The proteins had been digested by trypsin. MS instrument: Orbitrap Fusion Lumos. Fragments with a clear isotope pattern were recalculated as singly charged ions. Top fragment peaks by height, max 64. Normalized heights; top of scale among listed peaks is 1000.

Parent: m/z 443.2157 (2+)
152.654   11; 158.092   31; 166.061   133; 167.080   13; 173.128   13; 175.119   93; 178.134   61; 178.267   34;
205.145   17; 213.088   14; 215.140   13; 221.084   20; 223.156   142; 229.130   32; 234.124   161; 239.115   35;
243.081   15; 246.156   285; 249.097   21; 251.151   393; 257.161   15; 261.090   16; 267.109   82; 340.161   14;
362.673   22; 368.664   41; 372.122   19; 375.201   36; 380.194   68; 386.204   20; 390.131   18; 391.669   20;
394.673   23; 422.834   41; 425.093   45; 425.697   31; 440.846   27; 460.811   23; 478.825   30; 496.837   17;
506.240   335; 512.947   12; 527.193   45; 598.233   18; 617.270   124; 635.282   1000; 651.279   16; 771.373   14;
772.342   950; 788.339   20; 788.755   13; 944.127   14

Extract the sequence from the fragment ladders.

The neutral mass is 884.417 Da for the 2+ precursor at m/z 443.2157.

y ions read from the C-terminal end; the starting point is water plus a proton (19.018):
y1 175.119: +156.101 = R
y2 246.156: +71.037 = A
y3 375.201: +129.045 = E
y4 506.240: +131.039 = M
y5 635.282: +129.042 = E
y6 772.342: +137.060 = H
What is left from the last y ion to MH+: 113.08 = L/I

b ions in order from the N-terminus, measured from a proton (1.007):
b2 251.151: +250.144 = a gap, perhaps H + L/I
b3 380.194: +129.043 = E

The matched peptide reads LHEMEAR and has a calculated mass of 884.417 Da. The ladders do not distinguish L from I.

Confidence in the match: 99%
Peaks accounted for:
* 158.092 = y1-NH3
* 175.119 = y1
* 223.156 = a2
* 229.130 = y2-NH3
* 239.115 = HE-CO internal
* 243.081 = EM-H2O internal
* 246.156 = y2
* 249.097 = HE-H2O internal
* 251.151 = b2
* 261.090 = EM internal
* 267.109 = HE internal
* 372.122 = EME-H2O internal
* 375.201 = y3
* 380.194 = b3
* 390.131 = EME internal
* 506.240 = y4
* 527.193 = HEME internal
* 617.270 = y5-H2O
* 635.282 = y5
* 772.342 = y6